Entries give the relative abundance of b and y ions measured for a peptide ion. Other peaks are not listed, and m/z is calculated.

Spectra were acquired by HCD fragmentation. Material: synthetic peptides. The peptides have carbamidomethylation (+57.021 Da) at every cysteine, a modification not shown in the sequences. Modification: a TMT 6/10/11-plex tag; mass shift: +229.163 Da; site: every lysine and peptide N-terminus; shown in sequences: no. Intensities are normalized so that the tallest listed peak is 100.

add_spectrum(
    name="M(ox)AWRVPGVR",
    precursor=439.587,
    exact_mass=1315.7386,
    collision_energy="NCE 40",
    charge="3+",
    ions=[(175.12, 66, "y1"), (214.63, 14, "y4(2+)"), (274.19, 3, "y2"), (331.21, 16, "y3"), (342.22, 6, "y6(2+)"), (377.21, 6, "b1"), (395.72, 3, "b4(2+)"), (428.26, 100, "y4"), (435.26, 8, "y7(2+)"), (448.24, 7, "b2"), (470.78, 39, "y8(2+)"), (522.29, 2, "b7(2+)"), (527.33, 31, "y5"), (634.32, 1, "b3"), (683.43, 2, "y6")]
)

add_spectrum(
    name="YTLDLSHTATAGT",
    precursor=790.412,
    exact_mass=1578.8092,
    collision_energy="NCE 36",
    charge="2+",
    ions=[(120.07, 1, "y1"), (177.09, 3, "y2"), (349.17, 3, "y4"), (393.23, 16, "b1"), (494.28, 13, "b2"), (530.29, 51, "b7(2+)"), (580.81, 79, "b8(2+)"), (616.33, 18, "b9(2+)"), (666.85, 12, "b10(2+)"), (702.37, 4, "b11(2+)"), (722.39, 100, "b4"), (730.88, 5, "b12(2+)"), (835.48, 43, "b5"), (922.51, 96, "b6"), (1059.57, 5, "b7"), (1160.61, 1, "b8")]
)

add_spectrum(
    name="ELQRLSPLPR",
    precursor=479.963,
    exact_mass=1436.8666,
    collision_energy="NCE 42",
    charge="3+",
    ions=[(175.12, 66, "y1"), (241.66, 16, "y4(2+)"), (272.17, 51, "y2"), (359.21, 65, "b1"), (378.73, 53, "b4(2+)"), (385.26, 12, "y3"), (419.77, 7, "y7(2+)"), (435.27, 11, "b5(2+)"), (472.30, 71, "b2"), (478.79, 82, "b6(2+)"), (482.31, 100, "y4"), (483.80, 6, "y8(2+)"), (527.32, 14, "b7(2+)"), (540.34, 40, "y9(2+)"), (569.34, 79, "y5"), (583.86, 32, "b8(2+)"), (600.36, 41, "b3"), (632.38, 15, "b9(2+)"), (682.42, 51, "y6")]
)

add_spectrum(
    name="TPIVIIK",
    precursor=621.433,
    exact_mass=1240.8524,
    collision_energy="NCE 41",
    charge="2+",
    ions=[(331.22, 100, "b1"), (376.28, 86, "y1"), (489.36, 77, "y2"), (541.35, 31, "b3"), (602.44, 68, "y3"), (640.42, 50, "b4"), (701.51, 43, "y4"), (753.51, 25, "b5"), (814.60, 9, "y5"), (866.59, 5, "b6"), (911.65, 51, "y6")]
)

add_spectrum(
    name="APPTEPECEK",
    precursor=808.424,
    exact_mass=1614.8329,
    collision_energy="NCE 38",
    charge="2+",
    ions=[(301.21, 100, "b1"), (376.28, 24, "y1"), (398.26, 10, "b2"), (446.23, 15, "y5(2+)"), (505.32, 8, "y2"), (596.36, 3, "b4"), (609.80, 11, "y8(2+)"), (658.32, 85, "y9(2+)"), (665.35, 15, "y3"), (725.40, 9, "b5"), (794.39, 3, "y4"), (891.44, 50, "y5"), (951.50, 1, "b7"), (1020.49, 5, "y6"), (1121.53, 5, "y7"), (1218.59, 9, "y8"), (1315.64, 21, "y9")]
)

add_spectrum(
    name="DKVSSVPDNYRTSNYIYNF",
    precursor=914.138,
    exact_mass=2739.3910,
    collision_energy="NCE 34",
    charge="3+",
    ions=[(166.09, 21, "y1"), (280.13, 30, "y2"), (345.20, 28, "b1"), (351.73, 16, "b2(2+)"), (401.27, 14, "b3(2+)"), (443.19, 4, "y3"), (444.78, 41, "b4(2+)"), (488.30, 100, "b5(2+)"), (537.83, 66, "b6(2+)"), (643.87, 42, "b8(2+)"), (700.89, 12, "b9(2+)"), (702.46, 10, "b2"), (782.42, 10, "b10(2+)"), (801.52, 8, "b3"), (888.56, 9, "b4"), (975.59, 16, "b5"), (1011.54, 55, "b14(2+)"), (1074.66, 20, "b6"), (1093.07, 65, "b15(2+)"), (1149.61, 30, "b16(2+)"), (1231.14, 9, "b17(2+)"), (1286.74, 14, "b8"), (1454.67, 5, "y11"), (1666.75, 11, "y13")]
)

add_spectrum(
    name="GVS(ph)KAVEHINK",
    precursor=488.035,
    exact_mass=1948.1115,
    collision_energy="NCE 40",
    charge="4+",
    ions=[(287.19, 3, "b1"), (370.73, 10, "y4(2+)"), (376.28, 32, "y1"), (386.26, 6, "b2"), (449.58, 2, "b8(3+)"), (455.76, 5, "b4(2+)"), (490.32, 100, "y2"), (540.81, 11, "b6(2+)"), (603.40, 35, "y3"), (605.34, 16, "b7(2+)"), (673.87, 2, "b8(2+)"), (740.46, 4, "y4")]
)

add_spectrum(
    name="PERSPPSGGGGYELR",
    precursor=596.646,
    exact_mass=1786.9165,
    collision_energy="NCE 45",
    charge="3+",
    ions=[(175.12, 100, "y1"), (288.20, 84, "y2"), (306.69, 40, "b3(2+)"), (327.22, 1, "b1"), (350.20, 5, "b4(2+)"), (398.73, 2, "b5(2+)"), (417.25, 6, "y3"), (447.26, 2, "b6(2+)"), (456.27, 39, "b2"), (490.77, 2, "b7(2+)"), (496.74, 3, "y10(2+)"), (519.28, 3, "b8(2+)"), (545.27, 8, "y11(2+)"), (547.79, 5, "b9(2+)"), (604.81, 30, "b11(2+)"), (612.37, 7, "b3"), (637.33, 5, "y5"), (666.84, 3, "y13(2+)"), (686.35, 6, "b12(2+)"), (694.35, 8, "y6"), (699.40, 3, "b4"), (750.87, 3, "b13(2+)"), (751.37, 12, "y7"), (808.39, 28, "y8"), (895.43, 34, "y9"), (992.48, 38, "y10"), (1089.53, 28, "y11"), (1151.60, 2, "b10"), (1176.56, 11, "y12"), (1208.62, 8, "b11")]
)

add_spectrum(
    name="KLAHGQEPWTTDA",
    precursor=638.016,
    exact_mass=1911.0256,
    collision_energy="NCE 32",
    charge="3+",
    ions=[(205.08, 19, "y2"), (306.13, 8, "y3"), (350.76, 1, "b2(2+)"), (386.28, 5, "b3(2+)"), (407.18, 3, "y4"), (454.81, 18, "b4(2+)"), (483.32, 12, "b5(2+)"), (547.35, 29, "b6(2+)"), (587.43, 2, "b1"), (611.87, 100, "b7(2+)"), (660.40, 22, "b8(2+)"), (690.31, 2, "y6"), (700.51, 2, "b2"), (753.44, 15, "b9(2+)"), (771.55, 3, "b3"), (803.96, 3, "b10(2+)"), (908.61, 2, "b4"), (1093.69, 1, "b6"), (1222.73, 3, "b7")]
)